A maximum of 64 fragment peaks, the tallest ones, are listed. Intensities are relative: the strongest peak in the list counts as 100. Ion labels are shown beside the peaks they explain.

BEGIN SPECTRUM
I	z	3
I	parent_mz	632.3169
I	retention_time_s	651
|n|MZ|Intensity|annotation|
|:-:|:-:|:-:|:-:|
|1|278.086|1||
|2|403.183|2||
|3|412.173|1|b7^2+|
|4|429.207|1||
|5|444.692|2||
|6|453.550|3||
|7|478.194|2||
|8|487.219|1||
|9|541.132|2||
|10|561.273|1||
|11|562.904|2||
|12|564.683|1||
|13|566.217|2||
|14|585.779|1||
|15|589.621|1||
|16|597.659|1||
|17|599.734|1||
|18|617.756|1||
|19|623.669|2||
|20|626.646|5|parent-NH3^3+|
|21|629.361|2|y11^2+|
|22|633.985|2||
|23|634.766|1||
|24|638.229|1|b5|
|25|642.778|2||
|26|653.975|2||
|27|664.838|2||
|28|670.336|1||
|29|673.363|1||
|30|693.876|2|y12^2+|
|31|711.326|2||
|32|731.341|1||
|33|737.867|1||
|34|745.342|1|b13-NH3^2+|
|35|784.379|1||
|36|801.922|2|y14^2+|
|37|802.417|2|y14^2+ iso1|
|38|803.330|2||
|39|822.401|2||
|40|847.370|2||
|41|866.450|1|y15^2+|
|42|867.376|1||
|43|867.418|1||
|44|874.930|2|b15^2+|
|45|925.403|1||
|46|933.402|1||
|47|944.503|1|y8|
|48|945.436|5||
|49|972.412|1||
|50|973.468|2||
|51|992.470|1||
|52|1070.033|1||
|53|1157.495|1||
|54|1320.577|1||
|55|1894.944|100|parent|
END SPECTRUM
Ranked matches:
* YETDEGKKDIQAQLEK, 90%
Elemental formula: C81H131N21O31; Theoretical neutral mass: 1893.9320 Da; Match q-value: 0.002; Measured neutral mass: 1893.929 Da

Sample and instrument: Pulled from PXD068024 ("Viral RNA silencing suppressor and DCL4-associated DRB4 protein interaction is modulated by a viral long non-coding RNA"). In terms of species, the sample is from Nicotiana benthamiana. Sample details: material: leaf; treatment: TurboID-EYFP-p14 (bait); extract: streptavidin enrichment of biotinylated proteins; dose: 200 µM biotin; time: 40 h post-infiltration plus 6 h biotin; method: timsTOF Pro 2, DDA. Cleaved with trypsin.